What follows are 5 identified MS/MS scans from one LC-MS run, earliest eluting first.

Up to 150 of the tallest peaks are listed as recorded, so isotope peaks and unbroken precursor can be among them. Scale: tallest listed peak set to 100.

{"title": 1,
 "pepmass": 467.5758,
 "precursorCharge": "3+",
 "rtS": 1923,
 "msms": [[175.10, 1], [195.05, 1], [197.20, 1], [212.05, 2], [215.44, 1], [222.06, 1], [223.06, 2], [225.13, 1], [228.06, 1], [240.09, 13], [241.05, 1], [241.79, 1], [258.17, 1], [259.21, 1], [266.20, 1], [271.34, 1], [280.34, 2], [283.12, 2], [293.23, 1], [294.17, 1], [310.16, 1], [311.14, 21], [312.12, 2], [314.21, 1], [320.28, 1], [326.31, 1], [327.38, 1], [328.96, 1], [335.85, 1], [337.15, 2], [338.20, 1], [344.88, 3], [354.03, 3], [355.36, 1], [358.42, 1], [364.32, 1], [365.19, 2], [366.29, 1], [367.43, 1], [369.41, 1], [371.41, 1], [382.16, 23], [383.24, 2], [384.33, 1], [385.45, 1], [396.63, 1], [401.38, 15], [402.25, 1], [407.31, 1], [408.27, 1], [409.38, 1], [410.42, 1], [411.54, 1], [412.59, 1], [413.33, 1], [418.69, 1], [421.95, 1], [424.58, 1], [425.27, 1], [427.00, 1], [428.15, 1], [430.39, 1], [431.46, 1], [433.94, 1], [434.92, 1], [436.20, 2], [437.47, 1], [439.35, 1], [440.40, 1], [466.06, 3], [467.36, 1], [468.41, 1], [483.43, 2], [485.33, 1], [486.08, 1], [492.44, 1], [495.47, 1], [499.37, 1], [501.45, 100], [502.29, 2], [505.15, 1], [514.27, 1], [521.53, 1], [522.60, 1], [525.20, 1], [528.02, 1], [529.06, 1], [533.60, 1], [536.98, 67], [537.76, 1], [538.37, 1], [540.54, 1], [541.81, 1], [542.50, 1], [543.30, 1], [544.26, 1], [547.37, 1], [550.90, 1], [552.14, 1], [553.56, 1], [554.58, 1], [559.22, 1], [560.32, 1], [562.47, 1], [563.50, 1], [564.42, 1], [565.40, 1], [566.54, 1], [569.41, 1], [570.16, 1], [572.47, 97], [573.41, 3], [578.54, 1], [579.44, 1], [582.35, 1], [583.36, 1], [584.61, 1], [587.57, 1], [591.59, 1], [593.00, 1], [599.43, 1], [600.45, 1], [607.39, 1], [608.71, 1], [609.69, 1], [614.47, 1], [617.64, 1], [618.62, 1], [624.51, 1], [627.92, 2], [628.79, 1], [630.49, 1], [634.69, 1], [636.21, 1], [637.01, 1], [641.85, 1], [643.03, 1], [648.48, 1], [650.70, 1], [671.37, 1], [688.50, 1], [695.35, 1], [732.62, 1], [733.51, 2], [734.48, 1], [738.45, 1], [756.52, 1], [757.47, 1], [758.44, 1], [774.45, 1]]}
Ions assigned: 240.09 b2-H2O, 311.14 b3-H2O or y7³⁺, 344.88 y5²⁺, 382.16 b4-H2O or y10³⁺, 401.38 y6²⁺, 501.45 y8²⁺, 536.98 y9²⁺, 572.47 y10²⁺
Best candidate: EQAAAELEEVRR - very high
Mass error: +0.0 ppm | Bonds covered: 5 of 11 | Species: Homo sapiens

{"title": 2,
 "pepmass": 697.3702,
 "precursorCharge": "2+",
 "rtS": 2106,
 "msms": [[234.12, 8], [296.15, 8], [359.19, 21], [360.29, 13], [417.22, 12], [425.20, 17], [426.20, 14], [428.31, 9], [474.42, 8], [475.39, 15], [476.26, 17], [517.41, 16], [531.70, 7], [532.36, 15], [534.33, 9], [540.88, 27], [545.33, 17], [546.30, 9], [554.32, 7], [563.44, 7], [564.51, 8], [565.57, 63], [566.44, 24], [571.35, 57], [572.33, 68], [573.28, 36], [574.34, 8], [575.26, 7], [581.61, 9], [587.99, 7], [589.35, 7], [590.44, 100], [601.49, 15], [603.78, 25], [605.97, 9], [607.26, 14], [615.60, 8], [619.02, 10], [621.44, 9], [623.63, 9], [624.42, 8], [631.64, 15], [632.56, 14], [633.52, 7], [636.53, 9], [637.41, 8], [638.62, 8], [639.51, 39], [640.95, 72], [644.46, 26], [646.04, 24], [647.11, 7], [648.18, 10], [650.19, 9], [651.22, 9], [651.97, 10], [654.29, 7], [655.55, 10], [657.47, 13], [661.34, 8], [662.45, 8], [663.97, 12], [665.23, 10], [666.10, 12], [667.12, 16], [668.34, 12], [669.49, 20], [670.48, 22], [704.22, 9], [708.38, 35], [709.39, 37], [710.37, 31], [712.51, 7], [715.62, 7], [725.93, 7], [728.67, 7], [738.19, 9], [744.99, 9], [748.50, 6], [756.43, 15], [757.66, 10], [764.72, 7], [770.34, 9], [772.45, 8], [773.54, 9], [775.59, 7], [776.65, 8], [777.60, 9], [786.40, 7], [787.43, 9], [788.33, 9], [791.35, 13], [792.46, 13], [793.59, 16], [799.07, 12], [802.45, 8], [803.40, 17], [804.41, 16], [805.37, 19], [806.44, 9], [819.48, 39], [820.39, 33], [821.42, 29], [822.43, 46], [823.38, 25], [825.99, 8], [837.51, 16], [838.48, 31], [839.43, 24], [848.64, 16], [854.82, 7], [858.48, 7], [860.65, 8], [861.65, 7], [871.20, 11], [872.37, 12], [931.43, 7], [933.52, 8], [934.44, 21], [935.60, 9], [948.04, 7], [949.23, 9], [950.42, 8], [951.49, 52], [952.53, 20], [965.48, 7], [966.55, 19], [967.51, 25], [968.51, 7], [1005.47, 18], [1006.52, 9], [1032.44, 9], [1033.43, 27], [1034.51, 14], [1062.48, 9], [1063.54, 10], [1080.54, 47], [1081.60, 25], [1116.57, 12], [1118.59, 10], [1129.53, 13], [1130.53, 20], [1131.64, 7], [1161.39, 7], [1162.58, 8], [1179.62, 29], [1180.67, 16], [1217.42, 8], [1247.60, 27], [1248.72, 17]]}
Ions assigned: 296.15 b3-H2O, 425.20 b4-H2O, 540.88 y8²⁺, 545.33 y4, 554.32 b5-H2O, 572.33 b5, 590.44 y9²⁺, 640.95 y10²⁺, 708.38 y5, 822.43 y6, 823.38 y6 M+1, 933.52 y7-H2O, 934.44 y7-NH3, 935.60 y7-NH3 M+1, 951.49 y7, 952.53 y7 M+1, 1005.47 b8, 1006.52 b8 M+1, 1062.48 y8-H2O, 1063.54 y8-NH3, 1080.54 y8, 1081.60 y8 M+1, 1118.59 b9, 1162.58 y9-NH3, 1179.62 y9, 1180.67 y9 M+1, 1247.60 b10, 1248.72 b10 M+1
Best candidate: LTVEENYRLEK - very high
Mass error: +0.7 ppm | Bonds covered: 10 of 10 | Species: Homo sapiens

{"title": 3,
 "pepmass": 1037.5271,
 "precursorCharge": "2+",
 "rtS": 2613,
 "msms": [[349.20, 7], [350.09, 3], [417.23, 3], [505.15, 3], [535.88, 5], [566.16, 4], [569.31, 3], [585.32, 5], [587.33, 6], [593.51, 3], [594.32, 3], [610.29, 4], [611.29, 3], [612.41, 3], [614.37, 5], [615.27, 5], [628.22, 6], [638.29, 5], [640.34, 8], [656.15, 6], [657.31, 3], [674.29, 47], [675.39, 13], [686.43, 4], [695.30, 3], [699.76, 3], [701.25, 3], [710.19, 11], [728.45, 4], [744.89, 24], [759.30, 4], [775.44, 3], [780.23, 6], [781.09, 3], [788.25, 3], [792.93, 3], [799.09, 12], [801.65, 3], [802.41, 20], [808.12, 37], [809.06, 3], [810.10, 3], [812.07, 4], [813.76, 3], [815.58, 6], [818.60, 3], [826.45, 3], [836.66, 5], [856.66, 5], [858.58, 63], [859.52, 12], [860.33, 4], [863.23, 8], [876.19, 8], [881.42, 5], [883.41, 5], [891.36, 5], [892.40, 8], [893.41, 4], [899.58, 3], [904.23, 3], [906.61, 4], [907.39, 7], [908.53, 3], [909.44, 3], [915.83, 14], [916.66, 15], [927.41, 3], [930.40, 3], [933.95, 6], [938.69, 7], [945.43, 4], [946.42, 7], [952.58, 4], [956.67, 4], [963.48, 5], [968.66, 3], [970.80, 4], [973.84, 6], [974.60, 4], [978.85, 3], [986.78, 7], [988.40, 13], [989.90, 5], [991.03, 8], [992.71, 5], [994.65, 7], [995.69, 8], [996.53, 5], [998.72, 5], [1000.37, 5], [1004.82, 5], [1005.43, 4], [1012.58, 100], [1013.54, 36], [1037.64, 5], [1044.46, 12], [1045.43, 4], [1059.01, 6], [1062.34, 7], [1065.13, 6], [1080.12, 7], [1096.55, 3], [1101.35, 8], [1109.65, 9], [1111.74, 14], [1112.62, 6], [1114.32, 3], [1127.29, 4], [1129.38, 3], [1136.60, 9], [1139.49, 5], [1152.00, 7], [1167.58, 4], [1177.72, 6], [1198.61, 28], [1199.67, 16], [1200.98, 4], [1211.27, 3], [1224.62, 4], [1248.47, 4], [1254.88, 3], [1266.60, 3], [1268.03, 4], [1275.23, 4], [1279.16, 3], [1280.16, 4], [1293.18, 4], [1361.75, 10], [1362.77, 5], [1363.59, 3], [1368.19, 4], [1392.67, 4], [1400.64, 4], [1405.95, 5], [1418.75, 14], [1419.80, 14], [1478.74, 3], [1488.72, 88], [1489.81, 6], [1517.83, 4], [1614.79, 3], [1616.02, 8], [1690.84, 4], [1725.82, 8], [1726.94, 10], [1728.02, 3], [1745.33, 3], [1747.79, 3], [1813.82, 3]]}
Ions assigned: 349.20 y3, 638.29 b7-H2O, 674.29 y6, 675.39 y6 M+1, 695.30 b8-H2O, 710.19 y13²⁺, 799.09 y15-H2O²⁺, 802.41 y7, 808.12 y15²⁺, 858.58 y16²⁺, 876.19 b9, 915.83 y17²⁺, 945.43 b10-H2O, 963.48 b10, 1012.58 y9, 1013.54 y9 M+1, 1044.46 b11-H2O, 1045.43 b11-H2O M+1, 1111.74 y10, 1112.62 y10 M+1, 1198.61 y11, 1199.67 y11 M+1, 1361.75 y12, 1362.77 y12 M+1, 1418.75 y13, 1419.80 y13 M+1, 1517.83 y14, 1614.79 y15, 1725.82 b17, 1726.94 b17 M+1
Best candidate: AGDDTPVGYSVPIKPLDSSR - very high
Mass error: +0.9 ppm | Bonds covered: 12 of 19 | Species: Homo sapiens

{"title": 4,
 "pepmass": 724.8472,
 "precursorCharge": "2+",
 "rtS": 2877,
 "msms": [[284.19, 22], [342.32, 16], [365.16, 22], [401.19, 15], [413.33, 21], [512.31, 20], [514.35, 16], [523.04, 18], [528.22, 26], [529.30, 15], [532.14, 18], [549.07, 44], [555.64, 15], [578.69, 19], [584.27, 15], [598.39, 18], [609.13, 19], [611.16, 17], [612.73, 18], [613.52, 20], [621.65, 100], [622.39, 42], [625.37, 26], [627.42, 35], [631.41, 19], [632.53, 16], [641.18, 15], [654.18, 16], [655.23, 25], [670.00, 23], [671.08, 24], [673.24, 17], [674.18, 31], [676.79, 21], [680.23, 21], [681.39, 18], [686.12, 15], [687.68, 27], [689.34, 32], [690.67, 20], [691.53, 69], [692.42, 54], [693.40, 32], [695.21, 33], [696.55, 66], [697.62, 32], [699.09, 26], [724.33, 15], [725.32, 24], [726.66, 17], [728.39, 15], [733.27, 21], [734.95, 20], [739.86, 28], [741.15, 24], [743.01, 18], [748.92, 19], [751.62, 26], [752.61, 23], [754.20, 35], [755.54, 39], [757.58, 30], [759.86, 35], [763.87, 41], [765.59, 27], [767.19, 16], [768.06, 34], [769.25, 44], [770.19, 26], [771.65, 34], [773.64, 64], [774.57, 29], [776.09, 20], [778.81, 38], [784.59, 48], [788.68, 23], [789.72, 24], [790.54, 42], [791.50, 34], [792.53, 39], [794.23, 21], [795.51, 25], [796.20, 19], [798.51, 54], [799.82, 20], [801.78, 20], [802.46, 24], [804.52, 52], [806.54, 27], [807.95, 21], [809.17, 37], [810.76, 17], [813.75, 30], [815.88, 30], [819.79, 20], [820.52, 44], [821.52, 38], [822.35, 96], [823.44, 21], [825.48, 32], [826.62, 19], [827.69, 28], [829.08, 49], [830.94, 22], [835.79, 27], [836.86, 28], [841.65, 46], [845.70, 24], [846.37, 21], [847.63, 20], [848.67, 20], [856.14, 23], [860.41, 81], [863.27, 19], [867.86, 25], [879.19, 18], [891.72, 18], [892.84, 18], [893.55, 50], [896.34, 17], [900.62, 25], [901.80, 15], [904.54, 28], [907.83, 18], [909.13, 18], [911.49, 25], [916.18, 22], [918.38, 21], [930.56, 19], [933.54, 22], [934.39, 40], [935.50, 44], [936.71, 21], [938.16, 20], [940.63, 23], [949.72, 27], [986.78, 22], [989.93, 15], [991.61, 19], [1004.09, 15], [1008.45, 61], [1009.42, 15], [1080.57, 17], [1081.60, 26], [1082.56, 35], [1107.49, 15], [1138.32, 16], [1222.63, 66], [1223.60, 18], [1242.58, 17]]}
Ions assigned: 342.32 b3, 413.33 a4, 549.07 y4, 627.42 b6, 822.35 y6, 823.44 y6 M+1, 893.55 y7, 900.62 b8, 901.80 b8 M+1, 1008.45 y8, 1009.42 y8 M+1, 1107.49 y9, 1222.63 y10, 1223.60 y10 M+1
Best candidate: IIDVDALC[Carbamidomethyl]MENR - high
Mass error: -0.1 ppm | Bonds covered: 6 of 11 | Species: Homo sapiens

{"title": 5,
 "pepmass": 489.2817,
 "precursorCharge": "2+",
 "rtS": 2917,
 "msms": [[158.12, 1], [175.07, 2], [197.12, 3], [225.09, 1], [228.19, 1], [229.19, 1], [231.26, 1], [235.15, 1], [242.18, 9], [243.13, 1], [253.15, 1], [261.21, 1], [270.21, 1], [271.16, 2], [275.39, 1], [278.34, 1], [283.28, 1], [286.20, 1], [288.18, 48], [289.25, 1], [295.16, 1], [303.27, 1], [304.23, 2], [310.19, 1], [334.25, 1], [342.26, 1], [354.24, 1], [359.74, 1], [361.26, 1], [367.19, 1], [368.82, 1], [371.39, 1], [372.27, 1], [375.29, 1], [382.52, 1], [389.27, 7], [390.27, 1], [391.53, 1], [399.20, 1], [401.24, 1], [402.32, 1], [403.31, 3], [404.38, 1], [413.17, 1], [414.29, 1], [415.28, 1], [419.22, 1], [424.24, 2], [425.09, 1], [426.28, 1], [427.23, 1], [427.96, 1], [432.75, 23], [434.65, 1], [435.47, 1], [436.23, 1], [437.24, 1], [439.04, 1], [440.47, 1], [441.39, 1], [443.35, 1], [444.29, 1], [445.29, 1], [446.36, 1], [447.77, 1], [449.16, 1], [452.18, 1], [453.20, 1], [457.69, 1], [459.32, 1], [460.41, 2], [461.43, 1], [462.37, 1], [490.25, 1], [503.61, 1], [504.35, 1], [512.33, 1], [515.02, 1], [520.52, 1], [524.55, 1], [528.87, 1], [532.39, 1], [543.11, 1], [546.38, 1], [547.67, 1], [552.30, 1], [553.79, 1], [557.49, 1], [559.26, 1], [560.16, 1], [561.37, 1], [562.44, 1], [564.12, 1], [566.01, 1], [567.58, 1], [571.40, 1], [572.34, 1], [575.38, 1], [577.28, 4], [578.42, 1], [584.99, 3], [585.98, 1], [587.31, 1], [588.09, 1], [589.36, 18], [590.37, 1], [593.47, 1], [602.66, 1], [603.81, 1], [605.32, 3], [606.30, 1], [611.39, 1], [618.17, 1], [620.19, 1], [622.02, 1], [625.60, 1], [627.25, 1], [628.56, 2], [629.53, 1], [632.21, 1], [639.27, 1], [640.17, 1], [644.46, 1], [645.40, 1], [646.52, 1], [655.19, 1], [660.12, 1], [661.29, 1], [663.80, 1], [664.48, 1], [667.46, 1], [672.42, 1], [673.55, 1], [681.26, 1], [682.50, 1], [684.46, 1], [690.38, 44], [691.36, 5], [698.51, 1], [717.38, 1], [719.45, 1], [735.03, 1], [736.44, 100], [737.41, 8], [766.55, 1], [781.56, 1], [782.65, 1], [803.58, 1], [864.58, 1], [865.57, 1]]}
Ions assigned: 242.18 b2, 271.16 y2-NH3, 288.18 y2, 389.27 b3, 390.27 b3 M+1, 403.31 y3, 404.38 y3 M+1, 432.75 y6²⁺, 589.36 y4, 590.37 y4 M+1, 690.38 b5, 691.36 b5 M+1, 736.44 y5, 737.41 y5 M+1
Best candidate: IKFWDLR - very high
Mass error: -0.6 ppm | Bonds covered: 5 of 6 | Species: Homo sapiens

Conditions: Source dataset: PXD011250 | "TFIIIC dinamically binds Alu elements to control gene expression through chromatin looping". The sample derives from Homo sapiens. Conditions of this sample: extract: chromatin immunoprecipitation, on-bead tryptic digest. Proteins were cut into peptides with trypsin. Instrument: LTQ Orbitrap Velos; fragmentation: CID. Expect fragment mass errors of up to 0.5 m/z.